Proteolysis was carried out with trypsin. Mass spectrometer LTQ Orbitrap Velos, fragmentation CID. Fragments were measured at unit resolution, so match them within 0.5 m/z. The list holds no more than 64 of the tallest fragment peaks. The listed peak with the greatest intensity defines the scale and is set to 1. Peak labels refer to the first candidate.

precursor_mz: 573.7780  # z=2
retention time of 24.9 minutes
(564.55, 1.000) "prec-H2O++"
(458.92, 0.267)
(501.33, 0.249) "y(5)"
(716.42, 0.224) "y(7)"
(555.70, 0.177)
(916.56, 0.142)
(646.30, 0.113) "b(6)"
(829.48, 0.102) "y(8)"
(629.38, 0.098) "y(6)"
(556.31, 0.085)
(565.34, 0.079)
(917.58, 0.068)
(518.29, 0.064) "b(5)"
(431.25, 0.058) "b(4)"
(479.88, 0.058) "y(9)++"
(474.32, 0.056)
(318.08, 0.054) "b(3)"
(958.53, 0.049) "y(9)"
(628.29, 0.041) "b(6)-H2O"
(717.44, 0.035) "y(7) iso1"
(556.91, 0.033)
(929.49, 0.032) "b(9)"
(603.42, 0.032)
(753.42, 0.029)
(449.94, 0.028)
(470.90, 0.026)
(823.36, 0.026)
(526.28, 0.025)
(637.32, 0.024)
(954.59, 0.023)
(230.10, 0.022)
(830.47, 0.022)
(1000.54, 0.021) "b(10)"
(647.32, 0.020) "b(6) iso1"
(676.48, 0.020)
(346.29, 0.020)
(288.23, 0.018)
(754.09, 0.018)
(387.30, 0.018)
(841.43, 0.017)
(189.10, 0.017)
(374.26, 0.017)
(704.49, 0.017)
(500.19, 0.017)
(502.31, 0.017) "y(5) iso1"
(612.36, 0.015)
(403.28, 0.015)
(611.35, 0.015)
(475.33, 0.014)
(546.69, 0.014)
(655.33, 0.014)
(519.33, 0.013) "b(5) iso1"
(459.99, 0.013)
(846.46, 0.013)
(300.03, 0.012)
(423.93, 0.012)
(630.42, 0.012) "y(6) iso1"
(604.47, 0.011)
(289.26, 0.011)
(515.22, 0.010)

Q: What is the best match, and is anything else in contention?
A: GMELSQPDAAK - near certain, 99%

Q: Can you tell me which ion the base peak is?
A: It is prec-H2O++ at m/z 564.55: the whole peptide after loss of water.

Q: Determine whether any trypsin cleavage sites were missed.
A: It has none.

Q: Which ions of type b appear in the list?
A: b3, b4, b5, b6, b9 and b10.

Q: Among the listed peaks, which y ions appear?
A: y5, y6, y7, y8 and y9.